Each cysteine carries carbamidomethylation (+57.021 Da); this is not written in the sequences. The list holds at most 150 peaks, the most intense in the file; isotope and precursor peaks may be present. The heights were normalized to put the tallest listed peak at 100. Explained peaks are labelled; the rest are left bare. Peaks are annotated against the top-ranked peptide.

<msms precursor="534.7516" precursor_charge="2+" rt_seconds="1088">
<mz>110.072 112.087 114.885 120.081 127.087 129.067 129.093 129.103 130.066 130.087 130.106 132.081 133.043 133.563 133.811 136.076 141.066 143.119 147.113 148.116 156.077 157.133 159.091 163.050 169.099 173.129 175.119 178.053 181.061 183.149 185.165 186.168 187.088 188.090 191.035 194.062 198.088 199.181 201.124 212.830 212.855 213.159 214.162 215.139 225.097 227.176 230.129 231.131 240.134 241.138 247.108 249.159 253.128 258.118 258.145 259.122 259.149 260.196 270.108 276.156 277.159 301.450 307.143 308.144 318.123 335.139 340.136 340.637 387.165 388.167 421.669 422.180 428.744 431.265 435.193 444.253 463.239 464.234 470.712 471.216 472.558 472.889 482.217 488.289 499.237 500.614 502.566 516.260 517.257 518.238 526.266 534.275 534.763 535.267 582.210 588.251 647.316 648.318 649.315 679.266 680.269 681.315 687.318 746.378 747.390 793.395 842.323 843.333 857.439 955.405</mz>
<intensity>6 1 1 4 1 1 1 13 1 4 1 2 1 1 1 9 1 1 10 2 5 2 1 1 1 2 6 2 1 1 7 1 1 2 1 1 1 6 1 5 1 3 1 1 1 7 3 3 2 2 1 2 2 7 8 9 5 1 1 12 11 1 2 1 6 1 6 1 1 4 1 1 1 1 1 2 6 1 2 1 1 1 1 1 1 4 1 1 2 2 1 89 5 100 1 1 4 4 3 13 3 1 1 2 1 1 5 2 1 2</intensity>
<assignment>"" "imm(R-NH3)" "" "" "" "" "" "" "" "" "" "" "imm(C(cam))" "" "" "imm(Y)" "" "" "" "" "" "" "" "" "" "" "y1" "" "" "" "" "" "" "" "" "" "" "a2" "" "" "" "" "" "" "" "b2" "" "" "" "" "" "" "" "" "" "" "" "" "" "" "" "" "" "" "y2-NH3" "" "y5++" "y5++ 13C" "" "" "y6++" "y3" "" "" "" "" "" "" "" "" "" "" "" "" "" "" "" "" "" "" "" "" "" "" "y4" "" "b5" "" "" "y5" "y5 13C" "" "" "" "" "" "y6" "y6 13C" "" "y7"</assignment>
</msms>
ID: ILYPCSCR
ID confidence: very high
Other possibilities: none
Modified residues: only the fixed ones
Elemental formula: C45H73N13O13S2
Calculated monoisotopic mass: 1067.4892 Da
Share of listed intensity explained: 15%
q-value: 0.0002
Species: Danio rerio
Order not shown by the fragments: S6-C7

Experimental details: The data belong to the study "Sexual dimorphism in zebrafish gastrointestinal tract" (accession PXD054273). Taxonomy: Danio rerio. Recorded for this sample: material: gastrointestinal tract. Cleavage enzyme: trypsin. Data were collected with HCD fragmentation on Q Exactive HF.